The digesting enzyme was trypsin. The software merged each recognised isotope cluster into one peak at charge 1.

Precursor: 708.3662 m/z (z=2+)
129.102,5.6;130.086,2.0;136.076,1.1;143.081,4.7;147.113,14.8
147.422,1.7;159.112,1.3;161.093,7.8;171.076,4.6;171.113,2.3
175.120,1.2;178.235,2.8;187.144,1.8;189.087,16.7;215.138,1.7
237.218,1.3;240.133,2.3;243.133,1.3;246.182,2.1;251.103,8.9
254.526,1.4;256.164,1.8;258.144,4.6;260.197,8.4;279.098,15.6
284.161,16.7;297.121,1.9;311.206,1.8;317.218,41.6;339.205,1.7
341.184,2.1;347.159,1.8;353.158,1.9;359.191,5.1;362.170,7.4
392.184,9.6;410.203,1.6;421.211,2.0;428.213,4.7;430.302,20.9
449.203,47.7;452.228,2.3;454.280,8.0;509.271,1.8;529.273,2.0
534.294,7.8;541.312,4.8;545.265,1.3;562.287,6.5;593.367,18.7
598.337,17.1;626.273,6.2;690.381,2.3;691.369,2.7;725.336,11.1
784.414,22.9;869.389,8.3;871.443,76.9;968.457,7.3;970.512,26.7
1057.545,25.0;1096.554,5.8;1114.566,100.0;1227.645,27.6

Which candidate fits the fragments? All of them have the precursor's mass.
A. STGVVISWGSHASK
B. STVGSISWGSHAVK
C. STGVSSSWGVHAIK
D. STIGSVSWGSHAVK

The answer is STIGSVSWGSHAVK, option D.

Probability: 0.99
Annotated peaks: 129.102 is y(1)-H2O; 130.086 is y(1)-NH3; 147.113 is y(1); 161.093 is a(2); 171.076 is b(2)-H2O; 171.113 is int IG; 187.144 is int TI-CO; 189.087 is b(2); 215.138 is int TI; 240.133 is int IGS-H2O; 246.182 is y(2); 258.144 is int IGS; 284.161 is b(3)-H2O; 317.218 is y(3); 341.184 is b(4)-H2O; 353.158 is int GSHA; 359.191 is b(4); 428.213 is b(5)-H2O; 454.280 is y(4); 529.273 is y(10)^2; 541.312 is y(5); 598.337 is y(6); 784.414 is y(7); 871.443 is y(8); 970.512 is y(9); 1057.545 is y(10); 1096.554 is y(11)-H2O; 1114.566 is y(11); 1227.645 is y(12)